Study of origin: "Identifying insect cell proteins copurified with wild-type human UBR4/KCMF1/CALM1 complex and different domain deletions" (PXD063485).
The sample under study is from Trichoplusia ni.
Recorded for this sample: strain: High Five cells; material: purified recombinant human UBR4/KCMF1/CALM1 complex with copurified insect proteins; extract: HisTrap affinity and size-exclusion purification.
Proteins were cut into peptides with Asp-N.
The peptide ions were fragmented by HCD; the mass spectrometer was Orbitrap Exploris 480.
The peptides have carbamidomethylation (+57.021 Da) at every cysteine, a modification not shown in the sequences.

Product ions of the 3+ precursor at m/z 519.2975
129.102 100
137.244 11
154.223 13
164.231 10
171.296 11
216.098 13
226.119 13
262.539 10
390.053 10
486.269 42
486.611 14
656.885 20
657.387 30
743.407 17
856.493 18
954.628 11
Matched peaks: {"y4": 486.269, "y6 +EK": 743.407, "y7 +I": 856.493, "y11 2+": 656.885, "b2-H2O": 226.119, "y11 2+ isotope": 657.387}
Peptide: DKTNIKIEKPDRV, high, 90%
PTMs: none; Elemental formula: C67H118N20O22; Precursor mass error: -1.5 ppm; Share of listed intensity explained: 41%; Backbone bonds with an ion: 4 of 12; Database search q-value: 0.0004; Protein match: Uncharacterized protein LOC113496134 (LOC113496134, A0A7E5VRY9); Residues: 930-942; Protein's organism: Trichoplusia ni; Residues the ladder does not order: D1-K2, T3-K6, E8-K9, P10-V13